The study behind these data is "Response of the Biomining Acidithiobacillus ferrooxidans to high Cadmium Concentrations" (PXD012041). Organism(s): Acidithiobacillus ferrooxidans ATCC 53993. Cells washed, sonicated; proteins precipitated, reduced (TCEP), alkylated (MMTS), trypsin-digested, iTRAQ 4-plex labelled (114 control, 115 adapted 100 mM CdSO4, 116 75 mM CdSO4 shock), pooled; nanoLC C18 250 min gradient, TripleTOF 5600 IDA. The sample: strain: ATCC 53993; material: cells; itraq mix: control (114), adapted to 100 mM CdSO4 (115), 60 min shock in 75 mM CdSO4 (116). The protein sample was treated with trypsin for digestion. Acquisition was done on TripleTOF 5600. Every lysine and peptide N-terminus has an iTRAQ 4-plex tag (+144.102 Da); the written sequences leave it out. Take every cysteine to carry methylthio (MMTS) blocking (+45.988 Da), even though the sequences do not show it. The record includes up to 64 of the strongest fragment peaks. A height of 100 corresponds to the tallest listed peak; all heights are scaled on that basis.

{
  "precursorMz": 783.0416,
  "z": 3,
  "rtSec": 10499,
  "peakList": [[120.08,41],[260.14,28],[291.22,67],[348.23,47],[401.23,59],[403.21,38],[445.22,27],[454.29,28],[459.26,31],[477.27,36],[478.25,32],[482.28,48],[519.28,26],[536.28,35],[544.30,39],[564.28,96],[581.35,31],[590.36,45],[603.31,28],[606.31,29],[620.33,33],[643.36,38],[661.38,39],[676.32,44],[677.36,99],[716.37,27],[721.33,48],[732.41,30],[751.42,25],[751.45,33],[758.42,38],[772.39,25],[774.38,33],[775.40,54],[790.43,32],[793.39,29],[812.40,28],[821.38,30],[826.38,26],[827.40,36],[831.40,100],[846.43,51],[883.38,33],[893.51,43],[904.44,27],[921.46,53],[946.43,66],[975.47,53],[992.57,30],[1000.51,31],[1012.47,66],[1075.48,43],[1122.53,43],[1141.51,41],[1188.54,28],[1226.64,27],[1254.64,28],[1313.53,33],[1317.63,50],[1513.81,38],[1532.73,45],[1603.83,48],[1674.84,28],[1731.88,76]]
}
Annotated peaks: 291.22 = y1 +K, 348.23 = y2 +G, 477.27 = y3 +E, 590.36 = y4 +L, 790.43 = y6 +EA, 921.46 = y7 +M, 401.23 = b4, 564.28 = b5 +Y, 677.36 = b6 +I, 826.38 = b7 +C, 883.38 = b8 +G, 1313.53 = b12, 459.26 = y3-H2O, 904.44 = y7-NH3, 544.30 = y9-H2O++
Assignment: GAGAYICGEETALMEALEGK
Confidence in the match: fairly confident
Modifications: only the fixed ones
Matched intensity: 27%
Bonds covered: 12 of 19
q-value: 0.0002
Measured neutral mass: 2346.103 Da
Residues whose order the peaks leave open: G1-A4, E9-A12, E15-A16